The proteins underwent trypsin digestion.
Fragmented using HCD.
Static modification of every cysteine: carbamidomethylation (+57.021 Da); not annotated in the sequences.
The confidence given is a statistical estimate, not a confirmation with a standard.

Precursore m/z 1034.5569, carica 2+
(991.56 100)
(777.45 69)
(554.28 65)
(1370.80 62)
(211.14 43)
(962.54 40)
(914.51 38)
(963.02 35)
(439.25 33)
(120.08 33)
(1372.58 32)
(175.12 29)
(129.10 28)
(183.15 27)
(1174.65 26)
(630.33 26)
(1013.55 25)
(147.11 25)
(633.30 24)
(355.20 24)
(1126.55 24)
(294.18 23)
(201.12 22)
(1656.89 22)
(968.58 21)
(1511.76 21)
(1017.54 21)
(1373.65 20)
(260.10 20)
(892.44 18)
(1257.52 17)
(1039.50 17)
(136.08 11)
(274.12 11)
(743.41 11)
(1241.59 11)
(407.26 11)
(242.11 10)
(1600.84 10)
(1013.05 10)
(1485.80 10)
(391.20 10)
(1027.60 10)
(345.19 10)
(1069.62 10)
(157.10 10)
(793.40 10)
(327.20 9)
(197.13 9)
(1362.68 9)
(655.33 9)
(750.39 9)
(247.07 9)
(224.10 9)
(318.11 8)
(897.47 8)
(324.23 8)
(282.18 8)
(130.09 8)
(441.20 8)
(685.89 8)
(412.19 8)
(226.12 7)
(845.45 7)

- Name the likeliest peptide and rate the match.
  (+43.01)-TPLLDDPVFIHPSSVLFK, confident

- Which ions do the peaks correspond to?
  * 120.08 = F immonium
* 129.10 = y1-H2O
* 130.09 = y1-NH3
* 147.11 = y1
* 224.10 = b2-H2O
* 242.11 = b2
* 294.18 = y2
* 324.23 = internal-PLL
* 327.20 = a3
* 355.20 = b3
* 407.26 = y3
* 439.25 = internal-PLLD
* 441.20 = internal-LDDP
* 554.28 = internal-PLLDD
* 685.89 = y12(2+)
* 743.41 = y13(2+)
* 777.45 = y7
* 897.47 = y8-NH3
* 914.51 = y8
* 962.54 = y17(2+)
* 1027.60 = y9
* 1174.65 = y10
* 1370.80 = y12
* 1485.80 = y13
* 1600.84 = y14